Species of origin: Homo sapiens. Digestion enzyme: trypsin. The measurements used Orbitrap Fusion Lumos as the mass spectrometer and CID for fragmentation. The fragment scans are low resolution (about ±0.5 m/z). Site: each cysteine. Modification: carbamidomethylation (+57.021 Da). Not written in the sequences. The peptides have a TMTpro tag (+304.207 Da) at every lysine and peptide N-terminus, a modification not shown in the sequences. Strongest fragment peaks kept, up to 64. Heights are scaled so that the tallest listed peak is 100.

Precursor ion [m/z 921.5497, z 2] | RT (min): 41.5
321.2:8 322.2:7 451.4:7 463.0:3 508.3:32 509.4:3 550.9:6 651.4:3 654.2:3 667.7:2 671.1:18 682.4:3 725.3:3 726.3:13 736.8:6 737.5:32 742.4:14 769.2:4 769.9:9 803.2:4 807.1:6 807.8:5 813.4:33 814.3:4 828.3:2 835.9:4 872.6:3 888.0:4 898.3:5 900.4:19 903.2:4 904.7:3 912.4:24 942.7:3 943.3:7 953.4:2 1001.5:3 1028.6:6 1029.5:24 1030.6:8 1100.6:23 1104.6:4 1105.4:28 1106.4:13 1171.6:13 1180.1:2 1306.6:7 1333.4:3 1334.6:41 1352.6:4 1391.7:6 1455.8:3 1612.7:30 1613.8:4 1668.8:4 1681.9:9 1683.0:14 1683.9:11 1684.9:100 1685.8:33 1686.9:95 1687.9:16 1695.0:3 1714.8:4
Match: KYEAAYGK
Assignment confidence: 99%
Other contenders: none close
Modifications: only the fixed ones; Calculated monoisotopic mass: 1841.0869 Da; Precursor error: -1.1 ppm; Cleavages seen: 7 of 7; Protein's organism: Homo sapiens; Measured neutral mass: 1841.085 Da
Fragment ions: 451.4 y1, 508.3 y2, 742.4 y4, 813.4 y5, 1105.4 y7, 737.5 b1, 900.4 b2, 1029.5 b3, 1100.6 b4, 1171.6 b5, 1334.6 b6, 1391.7 b7, 654.2 y3-NH3, 725.3 y4-NH3, 872.6 a2, 1001.5 a3, 1306.6 a6, 912.4 parent-H2O++, 509.4 y2 iso1, 814.3 y5 iso1, 1030.6 b3 iso1, 1106.4 y7 iso1